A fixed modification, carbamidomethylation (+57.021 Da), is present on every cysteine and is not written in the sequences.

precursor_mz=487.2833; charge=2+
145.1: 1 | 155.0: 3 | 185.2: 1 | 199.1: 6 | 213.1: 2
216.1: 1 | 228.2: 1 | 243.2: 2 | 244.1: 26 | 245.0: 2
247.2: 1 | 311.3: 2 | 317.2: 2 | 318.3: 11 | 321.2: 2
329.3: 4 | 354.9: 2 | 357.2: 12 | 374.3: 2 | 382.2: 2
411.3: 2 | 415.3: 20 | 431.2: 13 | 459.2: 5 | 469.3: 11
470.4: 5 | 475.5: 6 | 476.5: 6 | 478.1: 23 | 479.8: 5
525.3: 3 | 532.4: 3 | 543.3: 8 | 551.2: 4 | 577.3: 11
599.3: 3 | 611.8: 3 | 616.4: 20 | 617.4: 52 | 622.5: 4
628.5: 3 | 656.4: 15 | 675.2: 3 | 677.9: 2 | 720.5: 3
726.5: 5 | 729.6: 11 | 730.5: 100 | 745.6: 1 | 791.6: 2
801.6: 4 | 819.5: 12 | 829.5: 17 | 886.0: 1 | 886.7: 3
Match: SGVLWLYK(+8) (99%)
Mods: a heavy SILAC label on K8; Theoretical neutral mass: 972.5524 Da; Precursor mass error: -0.4 ppm; Intensity explained: 70%; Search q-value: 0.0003; Organism: Staphylococcus aureus; Observed mass: 972.552 Da
Peak labels: [(155.0, "y1"), (318.3, "y2"), (431.2, "y3"), (617.4, "y4"), (730.5, "y5"), (829.5, "y6"), (415.3, "y6^2"), (886.7, "y7"), (145.1, "b2"), (244.1, "b3"), (357.2, "b4"), (543.3, "b5"), (656.4, "b6"), (819.5, "b7"), (599.3, "y4-H2O"), (525.3, "b5-H2O"), (801.6, "b7-H2O"), (329.3, "a4"), (628.5, "a6"), (478.1, "precursor-H2O^2")]

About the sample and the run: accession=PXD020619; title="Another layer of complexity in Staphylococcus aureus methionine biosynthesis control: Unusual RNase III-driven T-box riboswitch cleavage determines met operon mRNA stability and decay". Species: Staphylococcus aureus subsp. aureus str. Newman. The sample: strain: Newman; material: cells; medium: chemically defined medium without methionine; treatment: methionine addition after methionine deprivation; dose: 10 mM methionine. Peptides were produced with trypsin as the protease. Fragment tolerance: 0.5 m/z.